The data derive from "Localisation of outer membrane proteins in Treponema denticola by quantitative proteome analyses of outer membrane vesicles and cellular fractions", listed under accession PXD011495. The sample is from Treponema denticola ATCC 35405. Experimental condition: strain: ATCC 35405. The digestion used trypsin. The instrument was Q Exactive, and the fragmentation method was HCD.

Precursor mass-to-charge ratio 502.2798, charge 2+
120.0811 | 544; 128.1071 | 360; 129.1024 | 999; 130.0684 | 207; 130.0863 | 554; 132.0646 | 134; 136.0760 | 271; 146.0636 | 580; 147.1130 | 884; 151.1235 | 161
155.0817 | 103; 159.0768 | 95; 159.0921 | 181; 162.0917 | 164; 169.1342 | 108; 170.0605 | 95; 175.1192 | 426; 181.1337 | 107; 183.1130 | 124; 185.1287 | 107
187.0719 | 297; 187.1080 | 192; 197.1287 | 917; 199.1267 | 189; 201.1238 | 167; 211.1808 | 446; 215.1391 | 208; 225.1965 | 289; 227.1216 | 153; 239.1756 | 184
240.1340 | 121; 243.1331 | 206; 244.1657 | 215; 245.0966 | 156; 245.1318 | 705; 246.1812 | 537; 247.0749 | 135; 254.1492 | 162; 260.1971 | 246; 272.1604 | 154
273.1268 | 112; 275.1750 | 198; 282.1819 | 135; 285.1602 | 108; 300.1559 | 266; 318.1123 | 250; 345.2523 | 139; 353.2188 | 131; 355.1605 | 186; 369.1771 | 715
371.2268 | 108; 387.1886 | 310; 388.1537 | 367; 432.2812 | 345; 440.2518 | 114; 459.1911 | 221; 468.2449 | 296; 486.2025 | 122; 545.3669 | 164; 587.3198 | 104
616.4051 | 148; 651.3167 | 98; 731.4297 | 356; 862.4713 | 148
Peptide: [Acetyl]-VMDALSVVK
Match confidence: 0.90
Chemical formula: C44H78N10O14S; Error: +3.1 ppm; Matched intensity: 41%; Cleavages seen: 8 of 8; Protein's organism: Treponema denticola; Measured neutral mass: 1002.545 Da; Order not fixed by the main ion series: none
Assigned peaks:
  129.1024 y(1)-H2O+
  130.0863 y(1)-NH3+
  147.1130 y(1)+
  245.1318 a(2)+
  246.1812 y(2)+
  254.1492 ALS-H2O internal
  272.1604 ALS internal
  273.1268 b(2)+
  300.1559 DAL internal
  318.1123 MDA internal
  345.2523 y(3)+
  371.2268 ALSV internal
  387.1886 DALS internal
  388.1537 b(3)+
  432.2812 y(4)+
  459.1911 b(4)+
  545.3669 y(5)+
  616.4051 y(6)+
  731.4297 y(7)+
  862.4713 y(8)+